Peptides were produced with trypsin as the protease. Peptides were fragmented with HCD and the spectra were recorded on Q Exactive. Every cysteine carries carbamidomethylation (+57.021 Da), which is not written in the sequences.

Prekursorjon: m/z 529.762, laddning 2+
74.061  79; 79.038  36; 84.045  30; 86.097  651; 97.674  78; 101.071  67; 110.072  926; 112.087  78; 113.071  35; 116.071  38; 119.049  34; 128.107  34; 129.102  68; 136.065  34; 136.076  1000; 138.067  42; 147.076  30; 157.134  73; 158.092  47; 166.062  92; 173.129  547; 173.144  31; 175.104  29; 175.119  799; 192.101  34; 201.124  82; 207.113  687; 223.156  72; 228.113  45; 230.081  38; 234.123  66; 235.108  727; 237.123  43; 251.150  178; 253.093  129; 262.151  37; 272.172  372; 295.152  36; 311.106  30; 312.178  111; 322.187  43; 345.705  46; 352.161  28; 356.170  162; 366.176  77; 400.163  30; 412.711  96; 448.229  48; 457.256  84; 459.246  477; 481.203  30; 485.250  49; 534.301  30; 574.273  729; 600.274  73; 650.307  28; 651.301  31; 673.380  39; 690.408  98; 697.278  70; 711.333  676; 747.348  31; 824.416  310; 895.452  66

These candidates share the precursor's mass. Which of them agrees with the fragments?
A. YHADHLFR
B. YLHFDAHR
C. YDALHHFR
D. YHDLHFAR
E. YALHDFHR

Option: E; peptide: YALHDFHR. Number of matched b and y ions: 4 for A, 5 for B, 6 for C, 4 for D and 14 for E.

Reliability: 0.99
Matched peaks:
* 175.119 = y1
* 312.178 = y2
* 459.246 = y3
* 574.273 = y4
* 711.333 = y5
* 356.170 = y5^2+
* 824.416 = y6
* 412.711 = y6^2+
* 895.452 = y7
* 448.229 = y7^2+
* 235.108 = b2
* 485.250 = b4
* 600.274 = b5
* 747.348 = b6
* 158.092 = y1-17
* 295.152 = y2-17
* 234.123 = b4-18^2+
* 207.113 = a2
* 457.256 = a4
* 223.156 = int(LH-28)
* 251.150 = int(LH)
* 253.093 = int(HD)
* 322.187 = int(ALH)
* 366.176 = int(LHD)
* 400.163 = int(HDF)
* 86.097 = imm. L/I
* 110.072 = imm. H
* 112.087 = imm. R-17
* 136.076 = imm. Y